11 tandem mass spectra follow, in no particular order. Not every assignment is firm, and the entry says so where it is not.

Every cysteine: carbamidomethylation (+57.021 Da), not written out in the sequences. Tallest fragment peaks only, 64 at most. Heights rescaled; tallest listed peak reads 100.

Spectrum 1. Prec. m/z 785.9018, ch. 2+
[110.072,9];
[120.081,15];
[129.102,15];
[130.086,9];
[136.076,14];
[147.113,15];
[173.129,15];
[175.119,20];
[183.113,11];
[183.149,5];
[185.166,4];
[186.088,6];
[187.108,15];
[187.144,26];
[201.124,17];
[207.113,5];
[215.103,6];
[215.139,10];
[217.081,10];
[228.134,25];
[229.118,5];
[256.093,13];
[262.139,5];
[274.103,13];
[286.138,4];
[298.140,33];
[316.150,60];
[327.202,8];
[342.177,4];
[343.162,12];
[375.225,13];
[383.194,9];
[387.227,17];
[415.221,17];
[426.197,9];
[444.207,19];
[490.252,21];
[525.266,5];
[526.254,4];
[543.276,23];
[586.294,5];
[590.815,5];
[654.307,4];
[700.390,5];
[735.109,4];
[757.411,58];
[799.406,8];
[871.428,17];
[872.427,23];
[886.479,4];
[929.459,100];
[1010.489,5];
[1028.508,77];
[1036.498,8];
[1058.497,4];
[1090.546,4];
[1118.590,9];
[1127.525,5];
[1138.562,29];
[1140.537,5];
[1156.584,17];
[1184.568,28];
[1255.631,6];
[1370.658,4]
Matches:
1. VTDVQVGDGPIDLDK (0.99)
Fragment matches:
ion	m/z
y9	929.46
b3	316.15
y7	757.41
b3-H2O	298.14
internal VQ	228.13
b5	543.28
y8	872.43
y4	490.25
internal TDVQ	444.21
a4	387.23
b4	415.22
b2	201.12
y11	1156.58
internal DV-CO	187.11
a2	173.13
y1-H2O	129.10
y1	147.11
y3	375.23
internal DVQ	343.16
b2-H2O	183.11
internal TD	217.08
y1-NH3	130.09
internal DGPI	383.19
internal VQV	327.20
internal DV	215.10
internal ID	229.12
y6	700.39
y2	262.14
b5-H2O	525.27
b5-NH3	526.25

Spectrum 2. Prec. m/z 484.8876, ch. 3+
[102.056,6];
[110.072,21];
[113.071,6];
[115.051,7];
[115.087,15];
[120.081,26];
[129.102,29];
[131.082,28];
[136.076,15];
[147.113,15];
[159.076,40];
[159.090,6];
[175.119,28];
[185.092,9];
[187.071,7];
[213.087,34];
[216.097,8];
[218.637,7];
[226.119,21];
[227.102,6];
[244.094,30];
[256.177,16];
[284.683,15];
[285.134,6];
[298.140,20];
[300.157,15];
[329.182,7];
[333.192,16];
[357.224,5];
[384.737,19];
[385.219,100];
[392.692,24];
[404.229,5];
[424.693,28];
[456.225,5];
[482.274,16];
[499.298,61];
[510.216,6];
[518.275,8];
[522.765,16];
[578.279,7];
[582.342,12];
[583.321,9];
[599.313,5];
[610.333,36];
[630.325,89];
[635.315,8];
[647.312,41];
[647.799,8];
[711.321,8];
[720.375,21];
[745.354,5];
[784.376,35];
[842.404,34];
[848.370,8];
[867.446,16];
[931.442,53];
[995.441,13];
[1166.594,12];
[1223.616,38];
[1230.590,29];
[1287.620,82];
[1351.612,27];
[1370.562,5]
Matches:
1. TGGEIFHEM(+15.99)M(+15.99)LR (0.90)
Fragment matches:
ion	m/z
y11-CH4SO	1287.62
y7-CH4SO	931.44
b2	159.08
y6-CH4SO	784.38
y10-CH4SO	1230.59
a2	131.08
y1	175.12
y6++	424.69
y11	1351.61
imm F	120.08
y6-CH4SO++	392.69
imm H	110.07
y7	995.44
y4-CH4SO	518.28
y10++	647.80
b3	216.10
y6	848.37
y5	711.32
imm E	102.06

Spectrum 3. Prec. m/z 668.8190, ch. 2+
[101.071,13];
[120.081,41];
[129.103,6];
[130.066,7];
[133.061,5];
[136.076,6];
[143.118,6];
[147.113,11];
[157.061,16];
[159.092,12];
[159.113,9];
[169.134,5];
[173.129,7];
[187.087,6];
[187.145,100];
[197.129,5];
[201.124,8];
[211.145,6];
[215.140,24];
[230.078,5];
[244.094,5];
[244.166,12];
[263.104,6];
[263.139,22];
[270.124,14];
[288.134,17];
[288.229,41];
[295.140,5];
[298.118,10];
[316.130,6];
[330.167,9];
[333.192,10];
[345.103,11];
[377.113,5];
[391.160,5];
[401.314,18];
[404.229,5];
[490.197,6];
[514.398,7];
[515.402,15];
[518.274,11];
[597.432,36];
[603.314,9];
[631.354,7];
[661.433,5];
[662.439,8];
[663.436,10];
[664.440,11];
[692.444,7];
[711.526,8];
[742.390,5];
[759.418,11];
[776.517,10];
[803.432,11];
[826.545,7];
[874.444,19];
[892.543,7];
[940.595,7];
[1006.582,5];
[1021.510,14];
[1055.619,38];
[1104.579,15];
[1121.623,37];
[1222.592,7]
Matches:
1. EWFDQINAWK (0.99)
Fragment matches:
ion	m/z
imm F	120.08
y7	874.44
a2	288.13
y8	1021.51
imm Q	101.07
imm W	159.09
y1	147.11
y6	759.42
y4	518.27
b2-H2O	298.12
y2	333.19
y5	631.35
y1-H2O	129.10
b2	316.13
y6-NH3	742.39
y3	404.23
internal FDQ	391.16

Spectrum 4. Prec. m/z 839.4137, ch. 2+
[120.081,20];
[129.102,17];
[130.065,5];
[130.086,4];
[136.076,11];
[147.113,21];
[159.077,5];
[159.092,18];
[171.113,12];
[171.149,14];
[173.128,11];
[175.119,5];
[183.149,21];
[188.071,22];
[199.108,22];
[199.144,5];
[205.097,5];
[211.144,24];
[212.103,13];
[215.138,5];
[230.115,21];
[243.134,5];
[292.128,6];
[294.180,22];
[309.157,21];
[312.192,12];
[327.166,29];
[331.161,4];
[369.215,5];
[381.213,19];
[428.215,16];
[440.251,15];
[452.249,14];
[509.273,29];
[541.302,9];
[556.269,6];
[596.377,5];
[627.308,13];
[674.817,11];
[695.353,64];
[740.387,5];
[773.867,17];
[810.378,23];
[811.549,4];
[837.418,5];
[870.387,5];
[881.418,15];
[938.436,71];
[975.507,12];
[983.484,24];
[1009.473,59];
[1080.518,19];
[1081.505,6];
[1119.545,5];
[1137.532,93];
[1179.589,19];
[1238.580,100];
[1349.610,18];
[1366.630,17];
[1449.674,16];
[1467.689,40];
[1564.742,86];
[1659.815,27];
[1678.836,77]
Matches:
1. IPTQTGAAGADWGASFK (0.99)
Fragment matches:
ion	m/z
y13	1238.58
y12	1137.53
y16	1564.74
y9	938.44
y6	695.35
y10	1009.47
y15	1467.69
y5	509.27
internal PTQ	327.17
b11	983.48
b2	211.14
y7	810.38
y2	294.18
internal PT	199.11
internal TQ	230.12
internal PTQ-H2O	309.16
y1	147.11
a2	183.15
imm F	120.08
y11	1080.52
y3	381.21
y14-NH3	1349.61
imm W	159.09
y14	1366.63
y1-H2O	129.10
y16-H2O++	773.87
internal PTQT	428.22
y15-H2O	1449.67
y8	881.42
b4	440.25
y4	452.25
internal TQ-H2O	212.10
b3	312.19
internal PT-CO	171.11
y14-H2O++	674.82
b5	541.30
internal PTQTGA	556.27
b8	740.39
internal TG	159.08
y1-NH3	130.09
internal TQT	331.16

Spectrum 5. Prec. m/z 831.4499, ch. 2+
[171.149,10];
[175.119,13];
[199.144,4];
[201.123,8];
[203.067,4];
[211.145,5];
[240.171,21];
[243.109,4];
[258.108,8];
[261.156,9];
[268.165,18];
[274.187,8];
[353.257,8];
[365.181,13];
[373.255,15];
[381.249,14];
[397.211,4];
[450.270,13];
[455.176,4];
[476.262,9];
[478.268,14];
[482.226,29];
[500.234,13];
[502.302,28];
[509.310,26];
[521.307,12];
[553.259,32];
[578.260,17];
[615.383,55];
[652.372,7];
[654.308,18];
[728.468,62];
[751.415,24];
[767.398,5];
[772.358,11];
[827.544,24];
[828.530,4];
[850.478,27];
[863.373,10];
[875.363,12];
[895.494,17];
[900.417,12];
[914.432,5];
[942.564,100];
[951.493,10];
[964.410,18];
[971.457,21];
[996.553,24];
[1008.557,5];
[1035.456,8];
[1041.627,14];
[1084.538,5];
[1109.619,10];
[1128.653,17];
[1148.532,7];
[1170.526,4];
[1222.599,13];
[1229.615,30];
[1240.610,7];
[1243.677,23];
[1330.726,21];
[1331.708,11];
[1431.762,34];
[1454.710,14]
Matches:
1. (-17.03)-QIEQALTGFAVFLNK (0.90)
Fragment matches:
ion	m/z
b5	553.26
b4	482.23
y9	996.55
y8	895.49
y4	521.31
y10	1109.62
y2	261.16
b7	767.40

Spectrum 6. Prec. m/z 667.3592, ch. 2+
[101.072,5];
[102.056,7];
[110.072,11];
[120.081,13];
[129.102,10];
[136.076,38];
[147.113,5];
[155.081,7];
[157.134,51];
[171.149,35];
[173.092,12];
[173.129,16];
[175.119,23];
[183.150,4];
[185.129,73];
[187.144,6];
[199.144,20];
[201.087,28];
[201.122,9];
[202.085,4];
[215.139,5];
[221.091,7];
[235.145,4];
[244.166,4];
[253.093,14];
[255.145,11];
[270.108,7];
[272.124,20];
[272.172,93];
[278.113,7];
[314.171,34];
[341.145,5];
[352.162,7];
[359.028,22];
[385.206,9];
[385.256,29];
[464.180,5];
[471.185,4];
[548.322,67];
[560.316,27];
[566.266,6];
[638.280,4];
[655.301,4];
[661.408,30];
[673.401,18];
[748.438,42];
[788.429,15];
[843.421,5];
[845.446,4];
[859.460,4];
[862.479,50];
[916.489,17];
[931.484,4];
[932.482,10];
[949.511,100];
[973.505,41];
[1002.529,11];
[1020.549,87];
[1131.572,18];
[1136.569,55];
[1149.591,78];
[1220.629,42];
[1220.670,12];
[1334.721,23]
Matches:
1. IAEASNSIYIPR (0.99)
Fragment matches:
ion	m/z
y8	949.51
y2	272.17
y9	1020.55
y10	1149.59
b2	185.13
y4	548.32
a2	157.13
y7	862.48
y6	748.44
y11	1220.63
imm Y	136.08
b3	314.17
y5	661.41
y3	385.26
internal AE	201.09
y1	175.12
internal AEA	272.12
y10-H2O	1131.57
internal SI-CO	173.13
internal AE-CO	173.09
y2-NH3	255.15
y9-H2O	1002.53
y8-NH3	932.48
internal SI	201.12
b4	385.21
imm E	102.06
b7-H2O	655.30
y7-NH3	845.45

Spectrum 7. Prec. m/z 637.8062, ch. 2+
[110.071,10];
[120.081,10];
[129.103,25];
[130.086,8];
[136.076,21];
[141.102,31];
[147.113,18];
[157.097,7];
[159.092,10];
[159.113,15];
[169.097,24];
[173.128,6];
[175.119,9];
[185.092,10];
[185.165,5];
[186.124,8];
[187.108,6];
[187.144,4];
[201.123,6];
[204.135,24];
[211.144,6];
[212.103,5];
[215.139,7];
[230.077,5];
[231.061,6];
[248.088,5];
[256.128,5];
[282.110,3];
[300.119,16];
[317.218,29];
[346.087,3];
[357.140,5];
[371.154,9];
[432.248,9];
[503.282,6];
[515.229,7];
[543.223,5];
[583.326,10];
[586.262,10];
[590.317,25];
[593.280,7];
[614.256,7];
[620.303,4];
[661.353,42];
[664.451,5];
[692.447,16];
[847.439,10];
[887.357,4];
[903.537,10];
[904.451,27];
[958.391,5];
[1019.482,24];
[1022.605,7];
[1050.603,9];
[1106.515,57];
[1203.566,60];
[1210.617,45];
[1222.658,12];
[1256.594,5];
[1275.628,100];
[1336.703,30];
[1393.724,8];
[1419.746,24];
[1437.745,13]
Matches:
1. APSDGWASADLGK (0.99)
Fragment matches:
ion	m/z
y12	1203.57
y11	1106.52
y7	661.35
a2	141.10
y3	317.22
y9	904.45
y1-H2O	129.10
y6	590.32
y2	204.14
b2	169.10
y10	1019.48
y1	147.11
internal PSD	300.12
imm W	159.09
y8	847.44
a6	586.26
internal PS	185.09
y4	432.25
b4	371.15
y2-H2O	186.12
y1-NH3	130.09
internal PS-CO	157.10
b6	614.26
y12-H2O++	593.28
y2-NH3	187.11
y5	503.28
b3	256.13
internal PSDG	357.14
internal PSDGW	543.22
b10	958.39
internal PSD-H2O	282.11

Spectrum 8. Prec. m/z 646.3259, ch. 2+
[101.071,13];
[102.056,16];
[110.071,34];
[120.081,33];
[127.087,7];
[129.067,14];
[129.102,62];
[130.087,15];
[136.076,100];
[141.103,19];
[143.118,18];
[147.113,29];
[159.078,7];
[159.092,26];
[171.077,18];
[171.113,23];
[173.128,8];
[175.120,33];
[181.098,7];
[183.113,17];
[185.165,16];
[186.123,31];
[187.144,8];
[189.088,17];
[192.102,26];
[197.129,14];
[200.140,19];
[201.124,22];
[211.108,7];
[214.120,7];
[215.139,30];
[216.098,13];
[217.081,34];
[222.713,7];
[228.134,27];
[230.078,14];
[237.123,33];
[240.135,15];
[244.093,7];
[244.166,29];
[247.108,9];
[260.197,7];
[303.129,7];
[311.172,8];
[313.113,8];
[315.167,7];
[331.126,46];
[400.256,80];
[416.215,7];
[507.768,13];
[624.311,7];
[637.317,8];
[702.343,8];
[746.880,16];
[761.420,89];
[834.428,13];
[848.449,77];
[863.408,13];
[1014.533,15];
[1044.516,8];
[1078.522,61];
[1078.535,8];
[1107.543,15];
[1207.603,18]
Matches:
1. TDNLSPYTPGVK (0.90)
Fragment matches:
ion	m/z
imm Y	136.08
y7	761.42
y4	400.26
y8	848.45
y1-H2O	129.10
b3	331.13
b2	217.08
y1	147.11
a2	189.09
y1-NH3	130.09
parent-H2O++	637.32
b3-H2O	313.11
y8-NH3++	416.22
internal NLS	315.17
a3	303.13

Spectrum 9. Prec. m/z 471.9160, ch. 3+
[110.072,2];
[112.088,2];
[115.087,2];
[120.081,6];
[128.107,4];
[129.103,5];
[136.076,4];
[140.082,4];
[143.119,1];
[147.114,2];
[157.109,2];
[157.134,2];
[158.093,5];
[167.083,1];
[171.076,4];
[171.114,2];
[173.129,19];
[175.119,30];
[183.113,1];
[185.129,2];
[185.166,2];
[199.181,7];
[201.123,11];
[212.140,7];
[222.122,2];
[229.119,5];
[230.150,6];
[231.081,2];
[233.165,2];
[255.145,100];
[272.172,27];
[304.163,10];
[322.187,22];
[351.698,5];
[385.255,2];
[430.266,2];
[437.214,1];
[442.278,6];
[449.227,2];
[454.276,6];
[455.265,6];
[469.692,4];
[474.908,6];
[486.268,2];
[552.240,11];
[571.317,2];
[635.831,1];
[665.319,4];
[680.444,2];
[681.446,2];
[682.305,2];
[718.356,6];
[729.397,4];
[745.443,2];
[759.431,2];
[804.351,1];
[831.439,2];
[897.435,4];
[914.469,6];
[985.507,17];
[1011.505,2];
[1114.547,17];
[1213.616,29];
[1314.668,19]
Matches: no confident match

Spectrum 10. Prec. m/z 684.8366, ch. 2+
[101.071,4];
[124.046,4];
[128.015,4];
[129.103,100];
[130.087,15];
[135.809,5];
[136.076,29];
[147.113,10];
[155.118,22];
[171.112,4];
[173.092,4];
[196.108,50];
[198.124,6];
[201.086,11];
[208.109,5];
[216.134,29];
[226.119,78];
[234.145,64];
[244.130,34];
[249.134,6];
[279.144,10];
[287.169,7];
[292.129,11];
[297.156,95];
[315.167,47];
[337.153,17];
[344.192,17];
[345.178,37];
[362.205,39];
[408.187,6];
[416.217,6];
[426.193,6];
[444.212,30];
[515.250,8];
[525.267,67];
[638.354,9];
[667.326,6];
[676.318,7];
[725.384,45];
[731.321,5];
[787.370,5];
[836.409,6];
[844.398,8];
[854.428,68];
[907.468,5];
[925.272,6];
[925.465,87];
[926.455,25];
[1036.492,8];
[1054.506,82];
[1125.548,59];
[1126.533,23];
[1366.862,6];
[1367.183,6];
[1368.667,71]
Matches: unknown

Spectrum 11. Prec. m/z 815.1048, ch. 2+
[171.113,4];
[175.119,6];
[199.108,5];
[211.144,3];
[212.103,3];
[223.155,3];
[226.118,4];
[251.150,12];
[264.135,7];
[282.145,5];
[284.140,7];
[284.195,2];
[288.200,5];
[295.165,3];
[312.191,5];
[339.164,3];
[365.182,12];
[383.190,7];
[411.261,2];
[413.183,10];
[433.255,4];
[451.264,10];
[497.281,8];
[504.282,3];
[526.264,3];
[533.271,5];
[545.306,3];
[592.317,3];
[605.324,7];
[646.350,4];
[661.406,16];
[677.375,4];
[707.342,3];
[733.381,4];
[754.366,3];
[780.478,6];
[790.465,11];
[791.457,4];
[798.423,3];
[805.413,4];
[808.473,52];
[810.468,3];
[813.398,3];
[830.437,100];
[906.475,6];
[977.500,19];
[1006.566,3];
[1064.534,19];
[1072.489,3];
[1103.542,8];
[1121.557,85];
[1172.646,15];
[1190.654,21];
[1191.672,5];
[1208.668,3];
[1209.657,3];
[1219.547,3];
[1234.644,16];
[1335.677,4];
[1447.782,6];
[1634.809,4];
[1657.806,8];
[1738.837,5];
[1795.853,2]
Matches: unknown

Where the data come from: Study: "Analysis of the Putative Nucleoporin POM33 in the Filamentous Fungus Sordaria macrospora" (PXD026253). This sample is of Sordaria macrospora origin. Mycelium grown 3 d in liquid BMM; anti-TagRFP-T immunoprecipitation on Protein G Dynabeads; SDS-PAGE, lanes cut into 4 pieces, tryptic in-gel digestion, C18 StageTips; nanoLC C18 94 min gradient, Q Exactive HF, top10 HCD DDA; MaxQuant LFQ. Proteolysis: trypsin. Acquired on Q Exactive HF. Processing: isotope clusters collapsed and converted to charge 1; other peaks left as measured.